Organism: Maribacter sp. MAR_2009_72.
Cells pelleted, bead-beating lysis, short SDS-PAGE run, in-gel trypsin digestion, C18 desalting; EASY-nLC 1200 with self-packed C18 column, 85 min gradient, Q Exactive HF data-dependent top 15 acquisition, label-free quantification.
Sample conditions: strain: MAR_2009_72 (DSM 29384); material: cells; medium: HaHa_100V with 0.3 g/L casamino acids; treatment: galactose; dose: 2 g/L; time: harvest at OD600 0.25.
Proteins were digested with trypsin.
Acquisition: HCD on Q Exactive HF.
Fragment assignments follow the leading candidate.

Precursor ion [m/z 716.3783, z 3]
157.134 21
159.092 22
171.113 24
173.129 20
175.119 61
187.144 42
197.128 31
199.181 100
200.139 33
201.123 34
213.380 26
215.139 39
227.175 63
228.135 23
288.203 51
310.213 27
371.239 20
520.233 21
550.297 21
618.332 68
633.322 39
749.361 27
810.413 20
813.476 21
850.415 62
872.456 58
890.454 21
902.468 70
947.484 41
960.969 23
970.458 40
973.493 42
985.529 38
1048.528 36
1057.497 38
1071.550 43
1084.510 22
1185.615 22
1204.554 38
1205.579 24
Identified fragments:
175.12: y1
288.20: y2
810.41: y14 2+
960.97: y16 2+
227.18: b2
199.18: a2
159.09: immonium W
Ranking:
  IIDWLAEEFKAEEGLDLR | 90%
Modified residues: none | Calculated mass: 2146.0946 Da | Matched intensity: 23% | Bond coverage: 4 of 17 | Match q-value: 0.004 | Precursor neutral mass: 2146.113 Da